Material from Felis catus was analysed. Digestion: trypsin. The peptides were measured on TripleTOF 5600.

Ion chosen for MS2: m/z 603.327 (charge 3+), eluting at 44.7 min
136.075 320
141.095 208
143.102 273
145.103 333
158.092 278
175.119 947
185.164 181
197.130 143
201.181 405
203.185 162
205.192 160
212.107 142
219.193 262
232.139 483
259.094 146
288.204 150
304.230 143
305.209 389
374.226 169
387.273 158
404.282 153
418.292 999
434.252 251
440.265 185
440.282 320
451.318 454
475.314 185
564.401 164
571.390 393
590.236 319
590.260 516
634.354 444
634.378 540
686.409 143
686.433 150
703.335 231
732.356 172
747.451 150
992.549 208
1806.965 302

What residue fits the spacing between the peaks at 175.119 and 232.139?
The spacing comes out at 57.020. That corresponds to glycine (G), residue mass 57.021.

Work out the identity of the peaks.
{"418.29": "b1", "175.12": "y1", "634.38": "b3", "590.26": "y6", "232.14": "y2", "305.21": "cleaved tag", "158.09": "y1-NH3", "703.34": "y7", "992.55": "b7", "747.45": "b4"}

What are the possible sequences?
[+304.2054]-ITDITSGLLGGEDGR 99%